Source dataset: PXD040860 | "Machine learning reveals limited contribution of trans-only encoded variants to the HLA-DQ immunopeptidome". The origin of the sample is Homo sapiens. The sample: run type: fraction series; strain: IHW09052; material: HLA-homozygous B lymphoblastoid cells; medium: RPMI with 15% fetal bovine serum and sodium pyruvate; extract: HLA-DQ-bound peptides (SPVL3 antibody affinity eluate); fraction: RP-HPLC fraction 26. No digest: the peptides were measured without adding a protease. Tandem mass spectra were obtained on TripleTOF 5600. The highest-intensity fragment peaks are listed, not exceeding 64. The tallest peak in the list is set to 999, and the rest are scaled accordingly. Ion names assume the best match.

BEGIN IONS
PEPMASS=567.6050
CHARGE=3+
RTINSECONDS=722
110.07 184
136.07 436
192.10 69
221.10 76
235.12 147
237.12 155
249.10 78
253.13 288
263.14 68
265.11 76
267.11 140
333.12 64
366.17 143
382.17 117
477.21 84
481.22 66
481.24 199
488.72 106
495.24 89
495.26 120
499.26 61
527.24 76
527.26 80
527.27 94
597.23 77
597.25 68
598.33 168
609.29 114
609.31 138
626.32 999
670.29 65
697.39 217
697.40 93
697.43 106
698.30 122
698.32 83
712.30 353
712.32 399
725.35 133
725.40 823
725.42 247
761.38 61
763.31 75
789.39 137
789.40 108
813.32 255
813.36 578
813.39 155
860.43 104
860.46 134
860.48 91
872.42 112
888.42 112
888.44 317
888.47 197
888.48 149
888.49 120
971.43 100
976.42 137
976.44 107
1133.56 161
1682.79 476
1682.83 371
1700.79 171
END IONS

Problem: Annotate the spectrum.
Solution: 253.13 = y(2) | 382.17 = y(3) | 481.24 = y(4) | 609.31 = y(5) | 712.32 = y(6) | 813.36 = y(7) | 976.42 = y(8) | 488.72 = y(8)^2+ | 626.32 = b(6) | 725.40 = b(7) | 888.47 = b(8) | 495.26 = b(9)^2+ | 598.33 = a(6) | 697.40 = a(7) | 860.46 = a(8) | 1700.79 = prec | 249.10 = internal EH-H2O | 263.14 = internal VY | 267.11 = internal EH | 333.12 = internal TCQ | 366.17 = internal VEH | 527.26 = internal PRSGE | 110.07 = imm(H) | 136.07 = imm(Y)

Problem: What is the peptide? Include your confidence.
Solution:
1. VPRSGEVYTCQVEHP: 0.99

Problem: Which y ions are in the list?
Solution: y2, y3, y4, y5, y6, y7 and y8.

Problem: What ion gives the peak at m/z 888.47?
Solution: At m/z 888.47 the ion is b(8), which denotes the first 8 residues (VPRSGEVY), charge 1+.